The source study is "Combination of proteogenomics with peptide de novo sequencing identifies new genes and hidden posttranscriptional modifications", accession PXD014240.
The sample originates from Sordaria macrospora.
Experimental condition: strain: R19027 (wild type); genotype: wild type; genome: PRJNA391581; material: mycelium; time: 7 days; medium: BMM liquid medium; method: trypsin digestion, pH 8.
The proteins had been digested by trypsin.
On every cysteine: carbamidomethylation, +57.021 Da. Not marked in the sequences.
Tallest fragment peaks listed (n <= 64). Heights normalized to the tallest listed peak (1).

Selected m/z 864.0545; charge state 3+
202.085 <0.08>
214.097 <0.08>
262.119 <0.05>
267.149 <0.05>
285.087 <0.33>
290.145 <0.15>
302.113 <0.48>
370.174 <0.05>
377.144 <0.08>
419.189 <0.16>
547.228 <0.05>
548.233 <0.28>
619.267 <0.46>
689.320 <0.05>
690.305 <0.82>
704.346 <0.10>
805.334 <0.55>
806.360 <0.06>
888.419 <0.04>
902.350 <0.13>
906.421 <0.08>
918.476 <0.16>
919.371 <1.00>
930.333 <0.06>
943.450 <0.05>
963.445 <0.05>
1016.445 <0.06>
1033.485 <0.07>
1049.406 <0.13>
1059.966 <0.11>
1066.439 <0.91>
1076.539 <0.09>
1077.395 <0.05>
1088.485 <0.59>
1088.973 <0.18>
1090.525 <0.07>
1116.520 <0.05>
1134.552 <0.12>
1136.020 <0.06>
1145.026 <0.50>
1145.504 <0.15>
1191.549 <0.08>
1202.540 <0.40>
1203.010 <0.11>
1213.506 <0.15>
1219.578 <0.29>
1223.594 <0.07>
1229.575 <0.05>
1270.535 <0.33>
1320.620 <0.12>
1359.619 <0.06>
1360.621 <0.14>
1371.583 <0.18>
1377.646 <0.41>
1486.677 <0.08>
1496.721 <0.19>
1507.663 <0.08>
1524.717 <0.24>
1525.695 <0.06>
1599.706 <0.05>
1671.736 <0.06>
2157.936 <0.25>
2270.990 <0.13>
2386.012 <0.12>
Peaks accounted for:
  262.12 internal-FN
  290.15 y(2)
  302.11 b(2)
  377.14 internal-FND
  419.19 y(3)
  548.23 y(4)
  619.27 y(5)
  689.32 b(12)^2+
  690.31 y(6)
  805.33 y(7)
  902.35 y(8)-17
  919.37 y(8)
  943.45 b(8)
  1016.45 y(17)^2+
  1049.41 y(9)-17
  1059.97 y(18)^2+
  1066.44 y(9)
  1088.49 y(19)^2+
  1090.53 b(9)
  1136.02 y(20)-18^2+
  1145.03 y(20)^2+
  1202.54 y(21)^2+
  1213.51 y(10)
  1219.58 b(10)
  1270.54 y(11)
  1320.62 b(11)
  1359.62 b(12)-18
  1360.62 b(12)-17
  1371.58 y(12)
  1377.65 b(12)
  1496.72 a(13)
  1507.66 b(13)-17
  1524.72 b(13)
  2157.94 y(19)-18
  2270.99 y(20)-18
  2386.01 y(21)-18
Possible identities:
- WDIGSLRDFETGFFNDAAEEDR (99%)
Calculated mass: 2589.1408 Da
Share of listed intensity explained: 80%
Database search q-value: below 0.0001
Measured neutral mass: 2589.142 Da
Stretches of unproven order: L6-D8, D21-R22